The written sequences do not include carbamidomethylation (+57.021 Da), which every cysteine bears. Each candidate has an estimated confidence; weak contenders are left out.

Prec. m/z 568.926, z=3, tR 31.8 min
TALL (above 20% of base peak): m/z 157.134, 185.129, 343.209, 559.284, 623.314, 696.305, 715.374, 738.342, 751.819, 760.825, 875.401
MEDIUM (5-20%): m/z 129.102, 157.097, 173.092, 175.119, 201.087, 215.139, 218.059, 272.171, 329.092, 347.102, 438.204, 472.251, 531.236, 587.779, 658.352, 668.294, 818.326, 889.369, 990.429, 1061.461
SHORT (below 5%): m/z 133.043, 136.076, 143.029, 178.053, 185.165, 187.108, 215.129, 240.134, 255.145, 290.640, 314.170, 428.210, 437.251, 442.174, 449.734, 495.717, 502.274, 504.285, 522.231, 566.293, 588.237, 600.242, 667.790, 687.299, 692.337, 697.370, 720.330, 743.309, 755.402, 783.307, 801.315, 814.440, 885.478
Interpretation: ALEGCLADHN[Deamidated]GEYVR (prob. 99%)
PTMs: deamidation on N10; Theoretical neutral mass: 1703.7573 Da; Share of listed intensity explained: 59%; Bond coverage: 12 of 14; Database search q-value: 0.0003; Source protein: Carboxysome assembly protein CcmM (ccmM, P72758); Residues: 653-667; Species: Synechocystis sp.; Observed mass: 1703.756 Da
Fragment assignments: imm. C(cam) = 133.043, imm. Y = 136.076, a2+ = 157.134, y1+ = 175.119, b2+ = 185.129, int(GC) = 218.059, b3+ = 314.170, int(EGC-H2O) = 329.092, int(EGC) = 347.102, y3+ = 437.251, y7++ = 438.204, y8++ = 495.717, y9-H2O++ = 522.231, y9++ = 531.236, y4+ = 566.293, y10++ = 587.779, y5+ = 623.314, y11++ = 667.790, y12-H2O++ = 687.299, y12++ = 696.305, y6-H2O+ = 720.330, y6+ = 738.342, y13-H2O++ = 751.819, y13++ = 760.825, y7+ = 875.401, y8+ = 990.429, y9+ = 1061.461

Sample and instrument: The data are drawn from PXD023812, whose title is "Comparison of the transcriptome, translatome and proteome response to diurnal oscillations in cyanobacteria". The sample material stems from Synechocystis sp. PCC 6803 substr. GT-I. Experimental condition: strain: PCC 6803 substrain GT-I; material: cells; medium: BG-11; setting: turbidostat photobioreactor, artificial day-night light regime, 7% CO2. Enzymatic digestion was performed using trypsin. These are HCD spectra acquired on Q Exactive HF.